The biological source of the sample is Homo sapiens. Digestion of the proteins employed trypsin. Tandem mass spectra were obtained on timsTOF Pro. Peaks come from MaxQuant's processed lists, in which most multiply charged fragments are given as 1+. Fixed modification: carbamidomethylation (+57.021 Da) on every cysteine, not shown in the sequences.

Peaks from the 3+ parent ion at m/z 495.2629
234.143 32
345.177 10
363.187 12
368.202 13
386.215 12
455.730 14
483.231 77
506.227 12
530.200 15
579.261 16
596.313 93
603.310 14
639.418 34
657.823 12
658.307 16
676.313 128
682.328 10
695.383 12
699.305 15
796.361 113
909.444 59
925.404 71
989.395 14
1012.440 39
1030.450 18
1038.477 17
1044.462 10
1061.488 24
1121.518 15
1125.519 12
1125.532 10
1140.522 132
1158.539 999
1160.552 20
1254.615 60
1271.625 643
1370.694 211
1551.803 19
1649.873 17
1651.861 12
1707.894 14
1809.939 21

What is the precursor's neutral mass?
Taking the proton mass 1.00728 off the m/z and then multiplying by 3 gives 1482.767 Da.

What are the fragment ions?
234.143: y2, 363.187: y3, 579.261: y5, 676.313: y6, 1061.488: y9, 1158.539: y10, 1271.625: y11, 1370.694: y12, 345.177: y3-H2O, 658.307: y6-H2O, 1044.462: y9-NH3, 1140.522: y10-H2O, 368.202: internal PNR, 483.231: internal PNRD

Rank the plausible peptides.
LVIPNRDPTDESK, almost certain

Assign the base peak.
The ion y10 gives the peak at m/z 1158.539; it corresponds to the last 10 residues (PNRDPTDESK), charge 1+.

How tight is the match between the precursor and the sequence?
Error -0.6 ppm vs. calculated m/z 495.2632.